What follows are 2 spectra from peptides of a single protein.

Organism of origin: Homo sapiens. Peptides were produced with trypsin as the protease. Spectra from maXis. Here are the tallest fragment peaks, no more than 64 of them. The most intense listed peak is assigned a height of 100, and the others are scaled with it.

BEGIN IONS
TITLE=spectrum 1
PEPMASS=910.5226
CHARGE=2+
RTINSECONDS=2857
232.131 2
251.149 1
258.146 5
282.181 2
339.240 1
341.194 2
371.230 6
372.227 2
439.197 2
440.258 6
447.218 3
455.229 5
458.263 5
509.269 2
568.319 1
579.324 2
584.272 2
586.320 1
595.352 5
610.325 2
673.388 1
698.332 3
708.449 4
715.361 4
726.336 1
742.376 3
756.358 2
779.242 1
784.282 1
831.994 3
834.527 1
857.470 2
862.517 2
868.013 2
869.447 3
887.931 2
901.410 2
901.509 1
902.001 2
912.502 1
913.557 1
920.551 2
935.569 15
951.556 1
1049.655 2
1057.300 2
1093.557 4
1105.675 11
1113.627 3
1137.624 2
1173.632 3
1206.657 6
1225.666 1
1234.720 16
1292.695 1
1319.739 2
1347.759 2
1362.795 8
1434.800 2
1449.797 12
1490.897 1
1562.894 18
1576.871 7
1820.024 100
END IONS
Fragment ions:
HL internal: 251.149
b3: 258.146
y3-H2O: 339.240
b4: 371.230
b5-H2O: 440.258
b5: 458.263
b6-H2O: 568.319
b6: 586.320
y5: 595.352
y12-NH3++: 673.388
b7-NH3: 698.332
y6: 708.449
b7: 715.361
p-H2O++: 901.509
p-NH3++: 902.001
y8: 935.569
y10: 1105.675
b12: 1225.666
y11: 1234.720
y12: 1362.795
y13: 1449.797
y14: 1562.894
b15: 1576.871
p: 1820.024
Candidates, best first:
  SAVLSQEGINILTHLPK, 99%

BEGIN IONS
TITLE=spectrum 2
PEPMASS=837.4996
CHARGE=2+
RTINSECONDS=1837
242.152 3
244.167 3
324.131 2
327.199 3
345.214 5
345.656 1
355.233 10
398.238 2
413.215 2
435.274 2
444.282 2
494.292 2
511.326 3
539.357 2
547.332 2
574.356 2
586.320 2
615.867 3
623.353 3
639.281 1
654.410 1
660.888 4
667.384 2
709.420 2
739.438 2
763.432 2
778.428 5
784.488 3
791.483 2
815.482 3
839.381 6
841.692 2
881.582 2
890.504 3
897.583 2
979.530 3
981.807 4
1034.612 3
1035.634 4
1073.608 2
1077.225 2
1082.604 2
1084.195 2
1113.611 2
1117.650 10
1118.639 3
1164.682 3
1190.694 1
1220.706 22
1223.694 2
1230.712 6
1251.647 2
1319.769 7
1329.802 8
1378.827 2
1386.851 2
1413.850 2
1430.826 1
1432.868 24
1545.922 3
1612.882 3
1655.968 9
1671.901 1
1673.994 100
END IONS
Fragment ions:
b2: 242.152
y2: 244.167
GEH internal: 324.131
y3-H2O: 327.199
y3: 345.214
b3: 355.233
y4: 444.282
b5: 511.326
y5-H2O: 539.357
b11++: 615.867
y7: 784.488
b8: 890.504
y8: 897.583
b10: 1117.650
y11: 1220.706
b11: 1230.712
y12: 1319.769
b12: 1329.802
b13: 1430.826
y13: 1432.868
y14: 1545.922
p: 1673.994
Candidates, best first:
  [Carbamidomethyl]-ALLVGEHLNIIVTPK, 85%

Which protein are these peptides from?
Complement C5 (C5, P01031).